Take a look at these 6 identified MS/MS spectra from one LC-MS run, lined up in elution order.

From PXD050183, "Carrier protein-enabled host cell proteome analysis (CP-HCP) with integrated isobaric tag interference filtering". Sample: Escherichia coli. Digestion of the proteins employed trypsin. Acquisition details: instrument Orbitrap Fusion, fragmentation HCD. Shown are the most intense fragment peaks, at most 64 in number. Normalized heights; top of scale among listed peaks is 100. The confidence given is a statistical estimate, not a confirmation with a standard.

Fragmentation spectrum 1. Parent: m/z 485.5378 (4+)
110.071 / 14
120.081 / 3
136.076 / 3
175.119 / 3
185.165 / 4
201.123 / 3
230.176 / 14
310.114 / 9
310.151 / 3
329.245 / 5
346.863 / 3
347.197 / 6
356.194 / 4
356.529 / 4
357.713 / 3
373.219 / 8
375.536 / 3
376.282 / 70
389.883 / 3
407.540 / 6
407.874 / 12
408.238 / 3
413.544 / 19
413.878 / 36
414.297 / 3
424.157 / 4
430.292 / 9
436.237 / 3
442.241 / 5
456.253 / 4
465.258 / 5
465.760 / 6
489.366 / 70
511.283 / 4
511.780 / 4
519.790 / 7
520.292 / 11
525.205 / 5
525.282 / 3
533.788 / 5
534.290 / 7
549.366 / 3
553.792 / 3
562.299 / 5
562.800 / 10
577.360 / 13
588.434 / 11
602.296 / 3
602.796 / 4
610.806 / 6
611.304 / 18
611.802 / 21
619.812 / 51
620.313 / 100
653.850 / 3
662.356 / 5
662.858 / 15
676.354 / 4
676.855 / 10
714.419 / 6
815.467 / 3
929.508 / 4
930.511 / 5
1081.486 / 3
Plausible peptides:
1. [TMT6plex]-VTFHTNHGDIVIK[TMT6plex] - 99%
Mods: a TMT 6/10/11-plex tag on the N-terminus and a TMT 6/10/11-plex tag on K13
Chemical formula: C83[13C]8H145N21[15N]2O23
Monoisotopic mass: 1938.1093 Da
Explained intensity: 56%
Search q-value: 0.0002
Protein match: Peptidyl-prolyl cis-trans isomerase B (ppiB, P23869)
Taxon: Escherichia coli
Assignments:
110.071 / 14 <immonium H>
120.081 / 3 <immonium F>
136.076 / 3 <unknown>
175.119 / 3 <unknown>
185.165 / 4 <unknown>
201.123 / 3 <unknown>
230.176 / 14 <unknown>
310.114 / 9 <int. HGD>
310.151 / 3 <unknown>
329.245 / 5 <b1>
346.863 / 3 <unknown>
347.197 / 6 <unknown>
356.194 / 4 <b7^3+>
356.529 / 4 <b7^3+ M+1>
357.713 / 3 <b4^2+>
373.219 / 8 <unknown>
375.536 / 3 <unknown>
376.282 / 70 <y1>
389.883 / 3 <unknown>
407.540 / 6 <unknown>
407.874 / 12 <unknown>
408.238 / 3 <b5^2+>
413.544 / 19 <b9^3+>
413.878 / 36 <unknown>
414.297 / 3 <unknown>
424.157 / 4 <int. NHGD>
430.292 / 9 <b2>
436.237 / 3 <unknown>
442.241 / 5 <unknown>
456.253 / 4 <b6-H2O^2+>
465.258 / 5 <b6^2+>
465.760 / 6 <unknown>
489.366 / 70 <y2>
511.283 / 4 <unknown>
511.780 / 4 <unknown>
519.790 / 7 <unknown>
520.292 / 11 <unknown>
525.205 / 5 <unknown>
525.282 / 3 <b7-NH3^2+>
533.788 / 5 <b7^2+>
534.290 / 7 <b7^2+ M+1>
549.366 / 3 <a3>
553.792 / 3 <b8-NH3^2+>
562.299 / 5 <b8^2+>
562.800 / 10 <unknown>
577.360 / 13 <b3>
588.434 / 11 <y3>
602.296 / 3 <unknown>
602.796 / 4 <unknown>
610.806 / 6 <b9-H2O^2+>
611.304 / 18 <b9-NH3^2+>
611.802 / 21 <b9-NH3^2+ M+1>
619.812 / 51 <b9^2+>
620.313 / 100 <unknown>
653.850 / 3 <unknown>
662.356 / 5 <unknown>
662.858 / 15 <unknown>
676.354 / 4 <b10^2+>
676.855 / 10 <unknown>
714.419 / 6 <b4>
815.467 / 3 <b5>
929.508 / 4 <b6>
930.511 / 5 <unknown>
1081.486 / 3 <unknown>

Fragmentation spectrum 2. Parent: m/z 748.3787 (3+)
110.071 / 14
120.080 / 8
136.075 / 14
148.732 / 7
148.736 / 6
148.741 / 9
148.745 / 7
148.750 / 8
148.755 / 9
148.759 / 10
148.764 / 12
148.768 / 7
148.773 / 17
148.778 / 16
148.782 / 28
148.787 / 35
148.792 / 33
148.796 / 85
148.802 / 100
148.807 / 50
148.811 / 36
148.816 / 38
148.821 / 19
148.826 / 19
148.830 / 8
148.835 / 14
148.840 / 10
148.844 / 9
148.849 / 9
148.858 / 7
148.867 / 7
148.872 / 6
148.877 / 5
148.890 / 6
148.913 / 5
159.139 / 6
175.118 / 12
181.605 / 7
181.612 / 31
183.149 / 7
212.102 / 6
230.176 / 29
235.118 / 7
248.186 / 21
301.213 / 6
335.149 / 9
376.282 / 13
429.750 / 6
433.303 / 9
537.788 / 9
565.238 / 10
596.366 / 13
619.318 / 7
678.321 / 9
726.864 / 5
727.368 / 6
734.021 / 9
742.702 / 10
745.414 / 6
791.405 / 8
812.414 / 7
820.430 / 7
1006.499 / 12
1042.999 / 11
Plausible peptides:
1. [TMT6plex]-LREEETSYSQLLTEC[Carbamidomethyl]R - 90%
Mods: a TMT 6/10/11-plex tag on the N-terminus and carbamidomethylation on C15
Chemical formula: C91[13C]4H156N25[15N]O34S
Monoisotopic mass: 2242.1103 Da
Explained intensity: 12%
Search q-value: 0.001
Protein match: HTH-type transcriptional regulator GadX (gadX, P58230)
Taxon: Escherichia coli
Assignments:
110.071 / 14 <unknown>
120.080 / 8 <unknown>
136.075 / 14 <immonium Y>
148.732 / 7 <unknown>
148.736 / 6 <unknown>
148.741 / 9 <unknown>
148.745 / 7 <unknown>
148.750 / 8 <unknown>
148.755 / 9 <unknown>
148.759 / 10 <unknown>
148.764 / 12 <unknown>
148.768 / 7 <unknown>
148.773 / 17 <unknown>
148.778 / 16 <unknown>
148.782 / 28 <unknown>
148.787 / 35 <unknown>
148.792 / 33 <unknown>
148.796 / 85 <unknown>
148.802 / 100 <unknown>
148.807 / 50 <unknown>
148.811 / 36 <unknown>
148.816 / 38 <unknown>
148.821 / 19 <unknown>
148.826 / 19 <unknown>
148.830 / 8 <unknown>
148.835 / 14 <unknown>
148.840 / 10 <unknown>
148.844 / 9 <unknown>
148.849 / 9 <unknown>
148.858 / 7 <unknown>
148.867 / 7 <unknown>
148.872 / 6 <unknown>
148.877 / 5 <unknown>
148.890 / 6 <unknown>
148.913 / 5 <unknown>
159.139 / 6 <unknown>
175.118 / 12 <y1>
181.605 / 7 <unknown>
181.612 / 31 <unknown>
183.149 / 7 <unknown>
212.102 / 6 <unknown>
230.176 / 29 <unknown>
235.118 / 7 <unknown>
248.186 / 21 <unknown>
301.213 / 6 <unknown>
335.149 / 9 <y2>
376.282 / 13 <unknown>
429.750 / 6 <unknown>
433.303 / 9 <unknown>
537.788 / 9 <b7^2+>
565.238 / 10 <y4>
596.366 / 13 <unknown>
619.318 / 7 <b8^2+>
678.321 / 9 <y5>
726.864 / 5 <b10^2+>
727.368 / 6 <b10^2+ M+1>
734.021 / 9 <unknown>
742.702 / 10 <prec-NH3^3+>
745.414 / 6 <unknown>
791.405 / 8 <y6>
812.414 / 7 <unknown>
820.430 / 7 <unknown>
1006.499 / 12 <y8>
1042.999 / 11 <unknown>

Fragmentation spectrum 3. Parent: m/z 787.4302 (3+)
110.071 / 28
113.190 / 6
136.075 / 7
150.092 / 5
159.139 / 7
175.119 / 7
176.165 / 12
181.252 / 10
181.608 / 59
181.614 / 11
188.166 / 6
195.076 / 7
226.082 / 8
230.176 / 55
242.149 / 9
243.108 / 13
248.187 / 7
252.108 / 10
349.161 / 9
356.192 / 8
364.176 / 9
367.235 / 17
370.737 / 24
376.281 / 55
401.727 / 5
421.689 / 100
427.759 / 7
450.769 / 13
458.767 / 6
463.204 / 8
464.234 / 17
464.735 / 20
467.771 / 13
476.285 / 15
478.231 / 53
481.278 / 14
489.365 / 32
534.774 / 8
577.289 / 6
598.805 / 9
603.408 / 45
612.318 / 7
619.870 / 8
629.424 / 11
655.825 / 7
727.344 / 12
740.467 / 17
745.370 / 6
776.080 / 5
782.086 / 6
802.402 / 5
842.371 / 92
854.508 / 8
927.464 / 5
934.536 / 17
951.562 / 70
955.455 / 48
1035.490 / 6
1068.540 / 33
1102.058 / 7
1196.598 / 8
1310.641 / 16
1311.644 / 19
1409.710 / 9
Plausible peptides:
1. [TMT6plex]-HNMDDILQNVPNHNIK[TMT6plex] - 99%
Mods: a TMT 6/10/11-plex tag on the N-terminus and a TMT 6/10/11-plex tag on K16
Chemical formula: C96[13C]8H168N28[15N]2O30S
Monoisotopic mass: 2359.2472 Da
Explained intensity: 73%
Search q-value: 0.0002
Protein match: NAD-dependent malic enzyme (maeA, Q8XAS9)
Taxon: Escherichia coli
Assignments:
110.071 / 28 <immonium H>
113.190 / 6 <unknown>
136.075 / 7 <unknown>
150.092 / 5 <unknown>
159.139 / 7 <unknown>
175.119 / 7 <unknown>
176.165 / 12 <unknown>
181.252 / 10 <unknown>
181.608 / 59 <unknown>
181.614 / 11 <unknown>
188.166 / 6 <unknown>
195.076 / 7 <unknown>
226.082 / 8 <unknown>
230.176 / 55 <unknown>
242.149 / 9 <int. LQ>
243.108 / 13 <int. QN>
248.187 / 7 <unknown>
252.108 / 10 <int. NH>
349.161 / 9 <int. PNH>
356.192 / 8 <int. LQN>
364.176 / 9 <b4^2+>
367.235 / 17 <b1>
370.737 / 24 <y4^2+>
376.281 / 55 <y1>
401.727 / 5 <unknown>
421.689 / 100 <b5^2+>
427.759 / 7 <y5^2+>
450.769 / 13 <unknown>
458.767 / 6 <unknown>
463.204 / 8 <int. PNHN>
464.234 / 17 <unknown>
464.735 / 20 <unknown>
467.771 / 13 <y6-NH3^2+>
476.285 / 15 <y6^2+>
478.231 / 53 <b6^2+>
481.278 / 14 <b2>
489.365 / 32 <y2>
534.774 / 8 <b7^2+>
577.289 / 6 <unknown>
598.805 / 9 <b8^2+>
603.408 / 45 <y3>
612.318 / 7 <b3>
619.870 / 8 <unknown>
629.424 / 11 <unknown>
655.825 / 7 <b9^2+>
727.344 / 12 <b4>
740.467 / 17 <y4>
745.370 / 6 <b11-NH3^2+>
776.080 / 5 <unknown>
782.086 / 6 <unknown>
802.402 / 5 <b12-NH3^2+>
842.371 / 92 <b5>
854.508 / 8 <y5>
927.464 / 5 <b14-H2O^2+>
934.536 / 17 <y6-NH3>
951.562 / 70 <y6>
955.455 / 48 <b6>
1035.490 / 6 <unknown>
1068.540 / 33 <b7>
1102.058 / 7 <unknown>
1196.598 / 8 <b8>
1310.641 / 16 <b9>
1311.644 / 19 <b9 M+1>
1409.710 / 9 <b10>

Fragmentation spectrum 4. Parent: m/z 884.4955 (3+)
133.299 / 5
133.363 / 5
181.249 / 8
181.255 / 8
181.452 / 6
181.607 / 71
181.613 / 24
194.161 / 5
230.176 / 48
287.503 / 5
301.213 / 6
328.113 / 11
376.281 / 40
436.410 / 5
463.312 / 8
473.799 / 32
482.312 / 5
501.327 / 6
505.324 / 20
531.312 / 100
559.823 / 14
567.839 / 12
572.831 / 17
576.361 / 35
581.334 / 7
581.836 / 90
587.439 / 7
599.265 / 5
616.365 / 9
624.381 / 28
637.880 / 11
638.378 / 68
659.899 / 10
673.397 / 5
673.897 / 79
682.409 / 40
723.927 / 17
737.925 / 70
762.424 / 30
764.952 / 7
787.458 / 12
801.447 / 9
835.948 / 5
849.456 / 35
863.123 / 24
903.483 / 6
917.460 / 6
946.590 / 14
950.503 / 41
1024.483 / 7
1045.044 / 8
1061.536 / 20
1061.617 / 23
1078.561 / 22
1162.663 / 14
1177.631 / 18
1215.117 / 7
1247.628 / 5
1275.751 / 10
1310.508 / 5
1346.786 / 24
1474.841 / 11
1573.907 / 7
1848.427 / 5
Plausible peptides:
1. [TMT6plex]-K[TMT6plex]LMDDTIAQVQTSGEAEK[TMT6plex] - 99%
Mods: a TMT 6/10/11-plex tag on the N-terminus, a TMT 6/10/11-plex tag on K1 and a TMT 6/10/11-plex tag on K18
Chemical formula: C105[13C]12H198N25[15N]3O38S
Monoisotopic mass: 2650.4456 Da
Explained intensity: 64%
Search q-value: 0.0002
Protein match: Glutamate/aspartate import solute-binding protein (gltI, P37902)
Taxon: Escherichia coli
Assignments:
133.299 / 5 <unknown>
133.363 / 5 <unknown>
181.249 / 8 <unknown>
181.255 / 8 <unknown>
181.452 / 6 <unknown>
181.607 / 71 <unknown>
181.613 / 24 <unknown>
194.161 / 5 <unknown>
230.176 / 48 <unknown>
287.503 / 5 <unknown>
301.213 / 6 <unknown>
328.113 / 11 <unknown>
376.281 / 40 <y1>
436.410 / 5 <unknown>
463.312 / 8 <unknown>
473.799 / 32 <b4^2+>
482.312 / 5 <unknown>
501.327 / 6 <unknown>
505.324 / 20 <y2>
531.312 / 100 <b5^2+>
559.823 / 14 <unknown>
567.839 / 12 <unknown>
572.831 / 17 <b6-H2O^2+>
576.361 / 35 <y3>
581.334 / 7 <unknown>
581.836 / 90 <b6^2+>
587.439 / 7 <b1>
599.265 / 5 <unknown>
616.365 / 9 <unknown>
624.381 / 28 <unknown>
637.880 / 11 <unknown>
638.378 / 68 <b7^2+>
659.899 / 10 <unknown>
673.397 / 5 <unknown>
673.897 / 79 <b8^2+>
682.409 / 40 <unknown>
723.927 / 17 <unknown>
737.925 / 70 <b9^2+>
762.424 / 30 <y5>
764.952 / 7 <unknown>
787.458 / 12 <b10^2+>
801.447 / 9 <unknown>
835.948 / 5 <unknown>
849.456 / 35 <y6>
863.123 / 24 <unknown>
903.483 / 6 <unknown>
917.460 / 6 <unknown>
946.590 / 14 <b4>
950.503 / 41 <y7>
1024.483 / 7 <unknown>
1045.044 / 8 <unknown>
1061.536 / 20 <y8-NH3>
1061.617 / 23 <b5>
1078.561 / 22 <y8>
1162.663 / 14 <b6>
1177.631 / 18 <y9>
1215.117 / 7 <unknown>
1247.628 / 5 <unknown>
1275.751 / 10 <b7>
1310.508 / 5 <unknown>
1346.786 / 24 <b8>
1474.841 / 11 <b9>
1573.907 / 7 <b10>
1848.427 / 5 <unknown>

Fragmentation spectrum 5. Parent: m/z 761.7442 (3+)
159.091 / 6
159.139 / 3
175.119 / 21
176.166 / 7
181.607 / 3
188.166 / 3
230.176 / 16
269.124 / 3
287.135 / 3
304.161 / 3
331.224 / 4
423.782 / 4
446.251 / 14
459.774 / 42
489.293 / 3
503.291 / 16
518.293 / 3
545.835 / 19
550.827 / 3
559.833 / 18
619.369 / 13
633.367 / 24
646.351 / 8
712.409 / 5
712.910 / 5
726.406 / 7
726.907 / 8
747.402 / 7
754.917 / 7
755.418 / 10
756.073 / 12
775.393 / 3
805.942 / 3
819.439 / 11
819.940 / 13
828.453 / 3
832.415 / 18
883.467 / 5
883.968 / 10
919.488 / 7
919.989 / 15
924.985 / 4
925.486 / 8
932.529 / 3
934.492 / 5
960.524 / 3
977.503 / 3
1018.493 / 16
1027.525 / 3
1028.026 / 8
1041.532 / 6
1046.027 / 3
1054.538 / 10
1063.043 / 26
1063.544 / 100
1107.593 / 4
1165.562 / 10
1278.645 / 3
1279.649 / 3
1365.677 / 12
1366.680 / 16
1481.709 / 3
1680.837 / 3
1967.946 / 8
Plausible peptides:
1. [TMT6plex]-TDK[TMT6plex]DSLFWGEQTIER - 99%
Mods: a TMT 6/10/11-plex tag on the N-terminus and a TMT 6/10/11-plex tag on K3
Chemical formula: C96[13C]8H161N23[15N]2O32
Monoisotopic mass: 2282.1949 Da
Explained intensity: 56%
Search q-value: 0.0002
Protein match: Uncharacterized protein YccJ (yccJ, P0AB16)
Taxon: Escherichia coli
Assignments:
159.091 / 6 <immonium W>
159.139 / 3 <unknown>
175.119 / 21 <y1>
176.166 / 7 <unknown>
181.607 / 3 <unknown>
188.166 / 3 <unknown>
230.176 / 16 <unknown>
269.124 / 3 <unknown>
287.135 / 3 <y2-NH3>
304.161 / 3 <y2>
331.224 / 4 <b1>
423.782 / 4 <unknown>
446.251 / 14 <b2>
459.774 / 42 <b4^2+>
489.293 / 3 <unknown>
503.291 / 16 <b5^2+>
518.293 / 3 <y4>
545.835 / 19 <unknown>
550.827 / 3 <b6-H2O^2+>
559.833 / 18 <b6^2+>
619.369 / 13 <unknown>
633.367 / 24 <b7^2+>
646.351 / 8 <y5>
712.409 / 5 <unknown>
712.910 / 5 <unknown>
726.406 / 7 <b8^2+>
726.907 / 8 <b8^2+ M+1>
747.402 / 7 <unknown>
754.917 / 7 <b9^2+>
755.418 / 10 <b9^2+ M+1>
756.073 / 12 <prec-NH3^3+>
775.393 / 3 <y6>
805.942 / 3 <unknown>
819.439 / 11 <b10^2+>
819.940 / 13 <b10^2+ M+1>
828.453 / 3 <unknown>
832.415 / 18 <y7>
883.467 / 5 <b11^2+>
883.968 / 10 <b11^2+ M+1>
919.488 / 7 <y13^2+>
919.989 / 15 <y13^2+ M+1>
924.985 / 4 <b12-H2O^2+>
925.486 / 8 <b12-NH3^2+>
932.529 / 3 <unknown>
934.492 / 5 <unknown>
960.524 / 3 <unknown>
977.503 / 3 <unknown>
1018.493 / 16 <y8>
1027.525 / 3 <unknown>
1028.026 / 8 <unknown>
1041.532 / 6 <unknown>
1046.027 / 3 <b14-H2O^2+>
1054.538 / 10 <unknown>
1063.043 / 26 <unknown>
1063.544 / 100 <unknown>
1107.593 / 4 <unknown>
1165.562 / 10 <y9>
1278.645 / 3 <y10>
1279.649 / 3 <y10 M+1>
1365.677 / 12 <y11>
1366.680 / 16 <y11 M+1>
1481.709 / 3 <unknown>
1680.837 / 3 <unknown>
1967.946 / 8 <unknown>

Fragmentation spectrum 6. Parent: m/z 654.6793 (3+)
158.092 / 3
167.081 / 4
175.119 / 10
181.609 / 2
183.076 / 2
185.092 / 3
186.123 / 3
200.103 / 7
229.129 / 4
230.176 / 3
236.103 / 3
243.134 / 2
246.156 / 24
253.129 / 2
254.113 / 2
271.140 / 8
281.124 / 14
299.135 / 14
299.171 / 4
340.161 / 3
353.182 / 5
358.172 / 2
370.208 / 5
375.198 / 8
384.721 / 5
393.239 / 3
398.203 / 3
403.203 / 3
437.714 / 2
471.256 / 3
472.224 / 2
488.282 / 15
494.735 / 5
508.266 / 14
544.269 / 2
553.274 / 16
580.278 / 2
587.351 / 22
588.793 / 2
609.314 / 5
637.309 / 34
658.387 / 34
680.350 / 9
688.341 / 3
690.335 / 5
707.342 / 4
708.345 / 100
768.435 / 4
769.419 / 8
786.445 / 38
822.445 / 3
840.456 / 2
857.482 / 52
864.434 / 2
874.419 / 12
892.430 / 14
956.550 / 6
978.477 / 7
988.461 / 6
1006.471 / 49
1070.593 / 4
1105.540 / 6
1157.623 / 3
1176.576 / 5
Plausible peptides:
1. [TMT6plex]-YDEAPSNVAQAVIEAR - 99%
Mods: a TMT 6/10/11-plex tag on the N-terminus
Chemical formula: C82[13C]4H137N22[15N]O29
Monoisotopic mass: 1961.0057 Da
Explained intensity: 85%
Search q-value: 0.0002
Protein match: Elongation factor G (fusA, P0A6N0)
Taxon: Escherichia coli
Assignments:
158.092 / 3 <y1-NH3>
167.081 / 4 <int. PS-H2O>
175.119 / 10 <y1>
181.609 / 2 <unknown>
183.076 / 2 <unknown>
185.092 / 3 <int. PS>
186.123 / 3 <unknown>
200.103 / 7 <int. AQ>
229.129 / 4 <y2-NH3>
230.176 / 3 <unknown>
236.103 / 3 <unknown>
243.134 / 2 <int. IE>
246.156 / 24 <y2>
253.129 / 2 <unknown>
254.113 / 2 <unknown>
271.140 / 8 <int. AQA>
281.124 / 14 <int. PSN-H2O>
299.135 / 14 <int. PSN>
299.171 / 4 <int. VAQ>
340.161 / 3 <unknown>
353.182 / 5 <unknown>
358.172 / 2 <y3-NH3>
370.208 / 5 <int. VAQA>
375.198 / 8 <y3>
384.721 / 5 <y7-H2O^2+>
393.239 / 3 <unknown>
398.203 / 3 <int. PSNV>
403.203 / 3 <unknown>
437.714 / 2 <unknown>
471.256 / 3 <y4-NH3>
472.224 / 2 <unknown>
488.282 / 15 <y4>
494.735 / 5 <unknown>
508.266 / 14 <unknown>
544.269 / 2 <unknown>
553.274 / 16 <unknown>
580.278 / 2 <unknown>
587.351 / 22 <y5>
588.793 / 2 <unknown>
609.314 / 5 <a3>
637.309 / 34 <b3>
658.387 / 34 <y6>
680.350 / 9 <unknown>
688.341 / 3 <unknown>
690.335 / 5 <b4-H2O>
707.342 / 4 <unknown>
708.345 / 100 <b4>
768.435 / 4 <y7-H2O>
769.419 / 8 <y7-NH3>
786.445 / 38 <y7>
822.445 / 3 <unknown>
840.456 / 2 <y8-NH3>
857.482 / 52 <y8>
864.434 / 2 <a6>
874.419 / 12 <b6-H2O>
892.430 / 14 <b6>
956.550 / 6 <y9>
978.477 / 7 <a7>
988.461 / 6 <b7-H2O>
1006.471 / 49 <b7>
1070.593 / 4 <y10>
1105.540 / 6 <b8>
1157.623 / 3 <y11>
1176.576 / 5 <b9>